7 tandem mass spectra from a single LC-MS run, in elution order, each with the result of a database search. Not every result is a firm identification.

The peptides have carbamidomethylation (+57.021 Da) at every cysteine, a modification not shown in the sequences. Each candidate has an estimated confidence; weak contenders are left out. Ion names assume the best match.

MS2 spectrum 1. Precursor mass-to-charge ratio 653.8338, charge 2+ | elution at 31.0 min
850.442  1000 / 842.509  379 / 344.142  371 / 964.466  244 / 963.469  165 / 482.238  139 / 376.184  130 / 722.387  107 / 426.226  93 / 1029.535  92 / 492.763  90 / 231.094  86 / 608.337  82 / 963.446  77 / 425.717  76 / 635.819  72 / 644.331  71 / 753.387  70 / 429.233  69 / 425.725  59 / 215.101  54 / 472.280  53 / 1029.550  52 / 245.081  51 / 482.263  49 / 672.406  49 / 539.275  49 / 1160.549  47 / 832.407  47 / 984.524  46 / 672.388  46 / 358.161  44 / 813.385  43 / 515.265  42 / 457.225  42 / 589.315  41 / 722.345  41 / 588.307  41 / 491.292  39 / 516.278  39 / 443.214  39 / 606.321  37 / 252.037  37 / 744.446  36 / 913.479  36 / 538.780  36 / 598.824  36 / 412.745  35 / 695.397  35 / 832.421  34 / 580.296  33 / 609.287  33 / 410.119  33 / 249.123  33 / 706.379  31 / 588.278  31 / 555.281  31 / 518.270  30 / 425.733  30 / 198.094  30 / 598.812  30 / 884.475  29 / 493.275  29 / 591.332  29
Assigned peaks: 491.29 y4, 606.32 y5, 753.39 y6, 850.44 y7, 425.73 y7++, 482.26 y8++, 215.10 b2, 344.14 b3, 457.23 b4, 1160.55 b10, 588.31 y5-H2O, 832.42 y7-H2O, 429.23 a4, 358.16 internal DEI
Candidates:
  VDEIPFDSTRK: 99%

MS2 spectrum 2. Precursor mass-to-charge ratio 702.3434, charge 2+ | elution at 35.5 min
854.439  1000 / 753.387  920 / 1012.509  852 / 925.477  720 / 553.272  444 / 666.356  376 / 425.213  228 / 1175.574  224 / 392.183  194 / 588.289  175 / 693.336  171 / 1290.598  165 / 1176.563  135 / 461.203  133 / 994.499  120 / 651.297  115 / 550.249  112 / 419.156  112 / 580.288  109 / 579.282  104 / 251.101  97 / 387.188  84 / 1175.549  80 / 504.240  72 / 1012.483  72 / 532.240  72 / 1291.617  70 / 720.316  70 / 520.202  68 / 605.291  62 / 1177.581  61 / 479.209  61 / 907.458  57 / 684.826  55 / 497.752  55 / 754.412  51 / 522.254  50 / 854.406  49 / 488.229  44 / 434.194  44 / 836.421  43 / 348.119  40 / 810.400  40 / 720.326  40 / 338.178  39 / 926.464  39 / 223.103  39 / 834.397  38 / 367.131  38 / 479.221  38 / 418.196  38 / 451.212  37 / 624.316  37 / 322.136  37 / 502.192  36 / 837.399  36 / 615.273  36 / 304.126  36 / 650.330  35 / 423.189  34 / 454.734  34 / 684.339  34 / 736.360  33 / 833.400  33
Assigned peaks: 338.18 y2, 425.21 y3, 553.27 y4, 666.36 y5, 753.39 y6, 854.44 y7, 925.48 y8, 1012.51 y9, 1175.57 y10, 588.29 y10++, 1290.60 y11, 392.18 b3, 479.21 b4, 550.25 b5, 651.30 b6, 736.36 y6-NH3, 836.42 y7-H2O, 837.40 y7-NH3, 907.46 y8-H2O, 454.73 y8-NH3++, 994.50 y9-H2O, 497.75 y9-H2O++, 579.28 y10-H2O++, 461.20 b4-H2O, 532.24 b5-H2O, 720.32 b7-H2O, 833.40 b8-H2O, 522.25 a5, 693.34 p-H2O++, 251.10 internal YS, 423.19 internal YSAT
Candidates:
  LDYSATSIQSYR: 99%

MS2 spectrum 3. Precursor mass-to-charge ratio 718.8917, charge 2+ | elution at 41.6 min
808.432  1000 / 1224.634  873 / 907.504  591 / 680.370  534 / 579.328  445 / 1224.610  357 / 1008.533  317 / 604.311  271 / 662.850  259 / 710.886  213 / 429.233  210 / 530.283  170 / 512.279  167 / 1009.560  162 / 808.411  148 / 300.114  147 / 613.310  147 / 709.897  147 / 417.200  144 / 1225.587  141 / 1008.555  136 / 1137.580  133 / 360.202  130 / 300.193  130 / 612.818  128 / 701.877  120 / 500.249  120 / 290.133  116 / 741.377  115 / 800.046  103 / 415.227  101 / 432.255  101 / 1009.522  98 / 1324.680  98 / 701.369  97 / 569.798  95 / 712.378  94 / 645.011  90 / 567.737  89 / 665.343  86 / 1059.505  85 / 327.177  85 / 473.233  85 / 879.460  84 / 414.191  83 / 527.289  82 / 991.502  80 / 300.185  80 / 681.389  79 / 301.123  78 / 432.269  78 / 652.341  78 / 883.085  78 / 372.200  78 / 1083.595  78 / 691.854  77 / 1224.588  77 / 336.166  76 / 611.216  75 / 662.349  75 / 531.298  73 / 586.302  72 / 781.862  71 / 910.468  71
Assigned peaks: 432.26 y4, 579.33 y5, 680.37 y6, 808.43 y7, 907.50 y8, 1008.56 y9, 1137.58 y10, 1224.61 y11, 612.82 y11++, 662.35 y12++, 300.19 b3, 429.23 b4, 530.28 b5, 415.23 y4-NH3, 991.50 y9-NH3, 604.31 y11-NH3++, 512.28 b5-H2O, 709.90 p-H2O++, 417.20 internal VSET, 1009.56 y9 isotope
Candidates:
  IVSETVQTFGSLR: 99%

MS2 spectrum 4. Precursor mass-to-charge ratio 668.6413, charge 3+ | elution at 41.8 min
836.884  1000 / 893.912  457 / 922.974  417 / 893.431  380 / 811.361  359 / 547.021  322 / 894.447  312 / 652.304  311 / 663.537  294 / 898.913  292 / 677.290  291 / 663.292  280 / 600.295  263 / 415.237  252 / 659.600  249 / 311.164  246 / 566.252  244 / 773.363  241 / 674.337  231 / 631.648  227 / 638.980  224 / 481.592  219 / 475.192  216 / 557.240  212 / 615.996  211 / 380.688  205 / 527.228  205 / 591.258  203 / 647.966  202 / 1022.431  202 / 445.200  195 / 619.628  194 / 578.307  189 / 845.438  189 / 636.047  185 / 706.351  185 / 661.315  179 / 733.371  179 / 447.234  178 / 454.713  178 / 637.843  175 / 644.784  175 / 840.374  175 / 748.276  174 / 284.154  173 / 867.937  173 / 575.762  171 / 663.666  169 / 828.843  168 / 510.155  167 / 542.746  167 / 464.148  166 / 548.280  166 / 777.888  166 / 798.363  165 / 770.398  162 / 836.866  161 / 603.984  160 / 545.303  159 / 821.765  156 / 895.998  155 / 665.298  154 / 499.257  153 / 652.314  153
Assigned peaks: 893.43 y7, 836.88 y16++, 840.37 b9
Candidates:
  SMIGAAGHDDGVCTWTGIR: 60%

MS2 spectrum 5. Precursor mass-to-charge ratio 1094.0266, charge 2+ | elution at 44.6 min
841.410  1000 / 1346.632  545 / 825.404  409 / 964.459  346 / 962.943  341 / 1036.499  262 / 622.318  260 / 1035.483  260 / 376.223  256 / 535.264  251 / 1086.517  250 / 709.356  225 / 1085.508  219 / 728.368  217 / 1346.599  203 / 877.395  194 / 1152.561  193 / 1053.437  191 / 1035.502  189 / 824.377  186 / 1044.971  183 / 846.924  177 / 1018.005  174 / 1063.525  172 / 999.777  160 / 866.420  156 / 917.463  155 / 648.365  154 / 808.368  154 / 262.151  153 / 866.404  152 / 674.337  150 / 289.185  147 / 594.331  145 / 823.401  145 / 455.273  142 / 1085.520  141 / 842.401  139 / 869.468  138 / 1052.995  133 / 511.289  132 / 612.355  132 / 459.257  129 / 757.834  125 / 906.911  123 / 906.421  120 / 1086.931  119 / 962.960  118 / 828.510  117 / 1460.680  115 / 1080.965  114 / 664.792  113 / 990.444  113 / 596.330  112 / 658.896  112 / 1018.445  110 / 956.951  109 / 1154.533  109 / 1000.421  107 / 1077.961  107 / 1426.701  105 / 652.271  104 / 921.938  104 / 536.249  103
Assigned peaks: 262.15 y2, 535.26 y5, 964.46 y10, 1035.48 y11, 1346.63 y14, 1460.68 y15, 906.42 y18++, 962.96 y19++, 376.22 b3, 841.41 b7, 1152.56 b10, 622.32 b5-H2O, 709.36 b6-H2O, 823.40 b7-H2O, 824.38 b7-NH3, 1085.51 p-NH3++
Candidates:
  VYLYTSNPDVASGDGIAMASR: 90%

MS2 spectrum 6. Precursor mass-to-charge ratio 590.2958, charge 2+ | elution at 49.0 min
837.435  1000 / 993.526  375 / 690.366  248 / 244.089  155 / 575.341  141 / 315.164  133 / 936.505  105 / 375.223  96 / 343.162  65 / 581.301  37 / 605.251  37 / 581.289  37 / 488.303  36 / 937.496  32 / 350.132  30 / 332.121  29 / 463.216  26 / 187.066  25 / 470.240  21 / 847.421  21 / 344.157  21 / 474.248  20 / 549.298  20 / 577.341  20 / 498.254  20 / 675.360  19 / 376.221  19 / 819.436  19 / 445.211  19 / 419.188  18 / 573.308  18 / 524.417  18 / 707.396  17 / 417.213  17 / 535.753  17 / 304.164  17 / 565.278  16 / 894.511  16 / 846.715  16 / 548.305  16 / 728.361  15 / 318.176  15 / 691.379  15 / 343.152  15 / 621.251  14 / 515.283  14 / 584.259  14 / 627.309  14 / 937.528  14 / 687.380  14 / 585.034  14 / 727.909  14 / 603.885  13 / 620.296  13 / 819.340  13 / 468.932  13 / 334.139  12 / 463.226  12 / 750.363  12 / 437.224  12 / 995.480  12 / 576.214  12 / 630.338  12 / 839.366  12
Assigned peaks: 375.22 y3, 488.30 y4, 575.34 y5, 690.37 y6, 837.44 y7, 936.51 y8, 993.53 y9, 244.09 b3, 343.16 b4, 605.25 b6, 819.44 y7-H2O, 315.16 a4, 581.29 p-H2O++, 304.16 internal GVF, 332.12 internal FDS-H2O, 350.13 internal FDS, 463.22 internal FDSI
Candidates:
  DAGVFDSIIDK: 99%

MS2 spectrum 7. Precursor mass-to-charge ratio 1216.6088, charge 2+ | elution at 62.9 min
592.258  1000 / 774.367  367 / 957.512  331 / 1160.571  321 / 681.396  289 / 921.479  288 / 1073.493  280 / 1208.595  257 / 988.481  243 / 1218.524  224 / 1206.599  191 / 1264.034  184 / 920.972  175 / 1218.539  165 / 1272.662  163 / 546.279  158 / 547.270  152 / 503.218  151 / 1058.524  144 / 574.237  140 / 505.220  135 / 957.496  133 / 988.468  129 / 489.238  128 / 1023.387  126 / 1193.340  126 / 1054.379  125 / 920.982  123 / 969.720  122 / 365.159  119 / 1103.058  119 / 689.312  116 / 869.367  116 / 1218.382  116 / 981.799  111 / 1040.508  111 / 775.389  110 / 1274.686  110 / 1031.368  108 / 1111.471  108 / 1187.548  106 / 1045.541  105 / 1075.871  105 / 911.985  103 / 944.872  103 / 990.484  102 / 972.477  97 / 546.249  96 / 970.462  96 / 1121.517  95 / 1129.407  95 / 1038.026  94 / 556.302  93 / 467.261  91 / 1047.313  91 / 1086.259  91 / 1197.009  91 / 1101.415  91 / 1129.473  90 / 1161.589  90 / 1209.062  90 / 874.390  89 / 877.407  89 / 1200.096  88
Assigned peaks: 489.24 y4, 774.37 y7, 1160.57 y10, 920.98 y17++, 1038.03 y19++, 592.26 b5, 689.31 b6, 874.39 b8, 1058.52 b10, 1272.66 b12, 911.99 y17-H2O++, 503.22 b4-H2O, 970.46 b9-NH3, 1040.51 b10-H2O, 467.26 internal PGQIA
Candidates:
  EVEYAPGQIATLSIWDIGGQER: 90%

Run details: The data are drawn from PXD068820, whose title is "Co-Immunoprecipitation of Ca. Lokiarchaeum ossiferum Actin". Derived from Candidatus Lokiarchaeum ossiferum. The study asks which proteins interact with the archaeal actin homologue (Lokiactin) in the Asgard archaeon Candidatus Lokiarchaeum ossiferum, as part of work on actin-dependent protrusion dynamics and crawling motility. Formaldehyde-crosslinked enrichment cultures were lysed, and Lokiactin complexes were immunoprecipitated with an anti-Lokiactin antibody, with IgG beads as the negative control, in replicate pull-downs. The sample: material: formaldehyde-crosslinked cell lysate; treatment: IgG beads (control); extract: immunoprecipitation, on-bead digest. The digesting enzyme was trypsin. Tandem mass spectra were obtained on timsTOF HT.